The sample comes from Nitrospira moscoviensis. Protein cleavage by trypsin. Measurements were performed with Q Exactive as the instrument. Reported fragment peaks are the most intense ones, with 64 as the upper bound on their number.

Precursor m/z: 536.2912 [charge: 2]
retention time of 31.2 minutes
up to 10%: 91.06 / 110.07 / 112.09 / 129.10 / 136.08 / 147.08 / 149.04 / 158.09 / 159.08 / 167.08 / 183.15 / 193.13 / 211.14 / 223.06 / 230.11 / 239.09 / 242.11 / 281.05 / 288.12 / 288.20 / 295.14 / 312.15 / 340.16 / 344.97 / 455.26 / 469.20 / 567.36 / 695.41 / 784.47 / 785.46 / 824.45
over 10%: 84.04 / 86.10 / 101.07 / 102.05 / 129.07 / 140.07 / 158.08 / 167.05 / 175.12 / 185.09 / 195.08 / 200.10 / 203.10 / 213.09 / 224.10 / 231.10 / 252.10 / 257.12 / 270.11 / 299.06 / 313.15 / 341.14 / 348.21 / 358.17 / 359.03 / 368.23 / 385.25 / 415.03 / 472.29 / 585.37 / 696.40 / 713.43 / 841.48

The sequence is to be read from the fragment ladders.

Converting the precursor at m/z 536.2912 (2+) to neutral mass gives 1070.568 Da.

y series, read from the C-terminus, starting from water plus a proton (19.018):
y1 175.12: +156.10 = R
y2 288.20: +113.08 = L/I
y3 385.25: +97.05 = P
y4 472.29: +87.04 = S
y5 585.37: +113.08 = L/I
y6 713.43: +128.06 = Q
y7 784.47: +71.04 = A
y8 841.48: +57.01 = G
What is left from the last y ion to MH+: 230.10 = a gap that may be E + T, or M + V (this step gives no order)

b ladder (N-terminus first), start = proton (1.007):
b2 231.10: +230.09 = a gap that may be E + T, or M + V (this step gives no order)
b3 288.12: +57.02 = G

Reading, N- to C-terminus: {230.09}GAQLSPLR (unresolved stretches are given as masses). Mass does not tell L from I, so L stands for either.

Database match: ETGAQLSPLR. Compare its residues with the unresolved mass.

230.09 Da is ET, whose residues add up to 230.090.
The whole peptide comes to 1070.572 Da, against 1070.568 measured.

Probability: 0.99
Annotation: 84.04 is immonium E-H2O, 86.10 is immonium L/I, 101.07 is immonium Q, 102.05 is a1, 112.09 is immonium R-NH3, 129.07 is internal GA, 158.09 is y1-NH3, 159.08 is internal TG, 167.08 is internal SP-H2O, 175.12 is y1, 183.15 is internal PL-CO, 185.09 is internal SP, 200.10 is internal AQ, 203.10 is a2, 211.14 is internal PL, 213.09 is b2-H2O, 230.11 is internal TGA, 231.10 is b2, 257.12 is internal GAQ, 270.11 is b3-H2O, 288.12 is b3, 288.20 is y2, 341.14 is b4-H2O, 348.21 is y6-H2O++, 358.17 is internal TGAQ, 368.23 is y3-NH3, 385.25 is y3, 455.26 is y4-NH3, 469.20 is b5-H2O, 472.29 is y4, 567.36 is y5-H2O, 585.37 is y5, 695.41 is y6-H2O, 696.40 is y6-NH3, 713.43 is y6, 784.47 is y7, 824.45 is y8-NH3, 841.48 is y8